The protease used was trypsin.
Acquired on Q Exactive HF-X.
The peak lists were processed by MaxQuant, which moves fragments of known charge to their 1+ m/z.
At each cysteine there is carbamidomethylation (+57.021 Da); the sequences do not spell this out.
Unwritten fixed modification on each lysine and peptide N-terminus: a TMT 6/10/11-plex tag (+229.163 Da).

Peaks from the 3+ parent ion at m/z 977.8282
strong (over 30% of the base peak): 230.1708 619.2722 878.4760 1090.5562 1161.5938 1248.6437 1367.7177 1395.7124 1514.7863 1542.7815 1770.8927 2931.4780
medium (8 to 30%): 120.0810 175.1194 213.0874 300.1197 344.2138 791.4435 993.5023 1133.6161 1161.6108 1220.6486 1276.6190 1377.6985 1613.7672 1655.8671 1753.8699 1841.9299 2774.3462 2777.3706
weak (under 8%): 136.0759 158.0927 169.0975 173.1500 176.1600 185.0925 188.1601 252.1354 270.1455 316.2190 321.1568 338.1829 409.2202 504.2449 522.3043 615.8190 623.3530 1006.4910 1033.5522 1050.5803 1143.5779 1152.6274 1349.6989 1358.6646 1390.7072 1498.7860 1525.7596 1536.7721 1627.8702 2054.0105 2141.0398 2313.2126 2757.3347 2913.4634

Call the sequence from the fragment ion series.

The precursor sits at m/z 977.8282 with charge 3+, so the neutral mass is 2930.463 Da.

Here is the y series, read from the C-terminus and starting from water plus a proton (19.018):
y1 175.1194: +156.1016 = R
y2 338.1829: +163.0635 = Y
y3 409.2202: +71.0373 = A
y4 522.3043: +113.0841 = L/I
y5 623.3530: +101.0487 = T
y7 791.4435: +168.0905 = tentatively A + P, order unknown
y8 878.4760: +87.0325 = S
y9 993.5023: +115.0263 = D
y10 1090.5562: +97.0539 = P
y11 1161.5938: +71.0376 = A
y12 1276.6190: +115.0252 = D
y14 1536.7721: +260.1531 = tentatively F + L/I, order unknown
y ion 2313.2126: +776.4405 = a gap that this step does not resolve
Beyond the last y ion, up to the whole peptide (MH+): 618.26 = a gap that this step does not resolve

b series, read from the N-terminus, beginning at a proton (1.007):
b1 344.2138: +343.2065 = N with the terminal +229.16
b2 504.2449: +160.0311 = C(+57.02)
b3 619.2722: +115.0273 = D
b5 1033.5522: +414.2800 = tentatively G + K(+229.16), order unknown
b6 1161.6108: +128.0586 = Q
b7 1248.6437: +87.0329 = S
b8 1395.7124: +147.0687 = F
b9 1542.7815: +147.0691 = F
b10 1655.8671: +113.0856 = L/I
b11 1770.8927: +115.0256 = D
b12 1841.9299: +71.0372 = A
b14 2054.0105: +212.0806 = tentatively D + P, order unknown
b15 2141.0398: +87.0293 = S

That gives NCD(414.2800 Da)QSFFLDAPDS(168.0905 Da)TLAYR; these steps do not settle the rest. Read L as L or I.

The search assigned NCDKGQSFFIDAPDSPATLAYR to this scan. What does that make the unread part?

414.2800: K[+229.1629]G, 414.279 by calculation
168.0905: PA, 168.090 by calculation
The whole peptide comes to 2930.464 Da, against 2930.463 measured.

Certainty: 99%
Interpreted peaks:
120.0810 → F immonium
136.0759 → Y immonium
158.0927 → y_1-NH3+
169.0975 → internal-AP
175.1194 → y_1+
185.0925 → internal-SP
213.0874 → internal-PD
230.1708 → whole tag
252.1354 → internal-PAT-H2O
270.1455 → internal-PAT
300.1197 → internal-PDS
316.2190 → a_1+
321.1568 → y_2-NH3+
338.1829 → y_2+
344.2138 → b_1+
409.2202 → y_3+
504.2449 → b_2+
522.3043 → y_4+
615.8190 → b_7-H2O++
619.2722 → b_3+
623.3530 → y_5+
791.4435 → y_7+
878.4760 → y_8+
993.5023 → y_9+
1033.5522 → b_5+
1090.5562 → y_10+
1133.6161 → a_6+
1161.5938 → y_11+
1161.6108 → b_6+
1220.6486 → a_7+
1248.6437 → b_7+
1276.6190 → y_12+
1367.7177 → a_8+
1377.6985 → b_8-H2O+
1395.7124 → b_8+
1514.7863 → a_9+
1525.7596 → b_9-NH3+
1536.7721 → y_14+
1542.7815 → b_9+
1627.8702 → a_10+
1655.8671 → b_10+
1753.8699 → b_11-NH3+
1770.8927 → b_11+
1841.9299 → b_12+
2054.0105 → b_14+
2141.0398 → b_15+
2313.2126 → y_19+
2931.4780 → precursor+